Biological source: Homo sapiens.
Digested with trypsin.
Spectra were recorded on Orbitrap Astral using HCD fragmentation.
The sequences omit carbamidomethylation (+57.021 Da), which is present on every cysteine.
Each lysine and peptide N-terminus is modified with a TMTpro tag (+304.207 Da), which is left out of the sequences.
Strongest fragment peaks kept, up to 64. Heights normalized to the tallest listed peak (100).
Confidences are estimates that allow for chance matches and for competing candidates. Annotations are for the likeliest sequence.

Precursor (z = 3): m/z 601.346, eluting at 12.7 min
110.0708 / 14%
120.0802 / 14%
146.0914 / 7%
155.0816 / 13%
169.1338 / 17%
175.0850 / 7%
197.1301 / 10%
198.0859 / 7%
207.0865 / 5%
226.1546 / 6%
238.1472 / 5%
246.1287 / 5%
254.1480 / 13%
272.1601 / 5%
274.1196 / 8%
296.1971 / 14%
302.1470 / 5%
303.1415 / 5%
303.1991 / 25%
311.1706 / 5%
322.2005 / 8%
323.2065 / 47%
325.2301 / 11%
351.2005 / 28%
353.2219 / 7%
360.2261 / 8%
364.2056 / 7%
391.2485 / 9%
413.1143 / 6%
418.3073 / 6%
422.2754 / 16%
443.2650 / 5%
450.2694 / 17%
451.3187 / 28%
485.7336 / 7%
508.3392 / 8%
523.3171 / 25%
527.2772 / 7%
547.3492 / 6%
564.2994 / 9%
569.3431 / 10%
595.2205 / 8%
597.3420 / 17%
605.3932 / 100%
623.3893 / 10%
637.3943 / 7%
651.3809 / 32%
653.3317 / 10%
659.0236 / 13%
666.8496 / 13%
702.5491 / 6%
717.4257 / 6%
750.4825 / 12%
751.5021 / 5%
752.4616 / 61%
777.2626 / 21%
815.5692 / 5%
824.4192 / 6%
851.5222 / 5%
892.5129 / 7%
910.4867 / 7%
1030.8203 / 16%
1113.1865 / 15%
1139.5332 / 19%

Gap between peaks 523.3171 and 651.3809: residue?
Here the gap is 128.0638, a match for glutamine (Q) with its residue mass of 128.0586.

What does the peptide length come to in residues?
It has 9 residues.

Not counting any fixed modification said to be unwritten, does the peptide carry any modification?
No, none to report.

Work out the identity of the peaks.
imm(F) (120.08), y1 (451.32), b2 (523.32), a3 (623.39), y2 (637.39), b3 (651.38), y3 (750.48), b5 (892.51)

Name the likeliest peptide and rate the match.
{"FAQLQCLWK": "confident, 99%"}